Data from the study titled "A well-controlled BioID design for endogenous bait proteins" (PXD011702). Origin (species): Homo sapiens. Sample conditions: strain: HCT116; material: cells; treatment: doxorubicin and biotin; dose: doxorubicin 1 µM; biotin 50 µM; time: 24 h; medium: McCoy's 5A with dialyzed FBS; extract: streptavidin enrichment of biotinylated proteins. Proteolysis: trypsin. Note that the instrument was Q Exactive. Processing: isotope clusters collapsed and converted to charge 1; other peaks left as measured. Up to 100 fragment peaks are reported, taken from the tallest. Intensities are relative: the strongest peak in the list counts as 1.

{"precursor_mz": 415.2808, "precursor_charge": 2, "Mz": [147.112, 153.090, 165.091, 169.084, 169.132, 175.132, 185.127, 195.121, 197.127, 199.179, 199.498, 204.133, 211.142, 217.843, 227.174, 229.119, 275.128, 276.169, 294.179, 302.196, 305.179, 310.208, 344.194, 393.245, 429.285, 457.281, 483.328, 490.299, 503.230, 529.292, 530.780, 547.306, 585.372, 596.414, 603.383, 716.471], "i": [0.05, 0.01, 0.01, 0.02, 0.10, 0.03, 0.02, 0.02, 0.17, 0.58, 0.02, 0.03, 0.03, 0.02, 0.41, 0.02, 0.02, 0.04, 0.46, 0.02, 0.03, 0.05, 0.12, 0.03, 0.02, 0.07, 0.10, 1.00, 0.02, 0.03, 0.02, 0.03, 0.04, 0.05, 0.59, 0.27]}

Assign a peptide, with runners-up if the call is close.
ILIPVFK
Match confidence: near certain

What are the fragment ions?
490.299 (y4) | 603.383 (y5) | 199.179 (a2) | 294.179 (y2) | 227.174 (b2) | 716.471 (y6) | 197.127 (internal PV) | 344.194 (internal PVF) | 169.132 (internal PV-CO) | 457.281 (internal IPVF) | 147.112 (y1) | 310.208 (internal IPV) | 276.169 (y2-H2O) | 211.142 (internal IP) | 393.245 (y3) | 302.196 (y5++)

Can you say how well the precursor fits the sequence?
Calc. m/z 415.2809, error -0.3 ppm.

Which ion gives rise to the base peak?
The identity of the m/z 490.299 peak is y4: the last 4 residues (PVFK), charge 1+.

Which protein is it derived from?
ATP-citrate synthase (ACLY, P53396), residues 548 to 554.

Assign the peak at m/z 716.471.
The identity of the m/z 716.471 peak is y6: the last 6 residues (LIPVFK), charge 1+.